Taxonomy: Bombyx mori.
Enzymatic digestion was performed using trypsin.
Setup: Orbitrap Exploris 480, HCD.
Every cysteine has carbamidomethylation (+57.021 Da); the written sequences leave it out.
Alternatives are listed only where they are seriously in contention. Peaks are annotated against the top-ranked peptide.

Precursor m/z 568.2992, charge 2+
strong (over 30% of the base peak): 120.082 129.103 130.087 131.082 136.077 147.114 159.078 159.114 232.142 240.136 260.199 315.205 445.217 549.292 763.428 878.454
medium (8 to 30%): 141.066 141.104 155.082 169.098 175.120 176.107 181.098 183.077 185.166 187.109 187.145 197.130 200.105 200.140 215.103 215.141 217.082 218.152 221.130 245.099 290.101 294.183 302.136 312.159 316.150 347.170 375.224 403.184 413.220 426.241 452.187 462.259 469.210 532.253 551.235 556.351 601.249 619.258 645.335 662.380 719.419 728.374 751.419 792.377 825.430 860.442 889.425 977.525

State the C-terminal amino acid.
K, that is, lysine.

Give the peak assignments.
y1 +K = 147.114; y2 +I = 260.199; y3 +D = 375.224; y4 +S = 462.259; y5 +S = 549.292; y6 +I = 662.380; y7 +T = 763.428; y8 +D = 878.454; y9 +V = 977.525; b2 +AS = 159.078; y1-18 = 129.103; y1-17 = 130.087; y8-18 = 860.442; b2-18 = 141.066; b3-18 = 240.136; a2 = 131.082; int. SV-28 = 159.114; int. SV-18 = 169.098; int. SV = 187.109; int. TI-28 = 187.145; int. TI-18 = 197.130; int. VD = 215.103; int. TI = 215.141; int. DT = 217.082; int. SSD = 290.101; int. SVD = 302.136; int. VDT = 316.150; int. SVDT = 403.184

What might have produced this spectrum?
{"ASVDTISSDIK": "99%"}

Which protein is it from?
Dolichyl-diphosphooligosaccharide--protein glycosyltransferase subunit 1 (A0A8R1WP08), residues 26 to 36.

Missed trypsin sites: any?
Zero.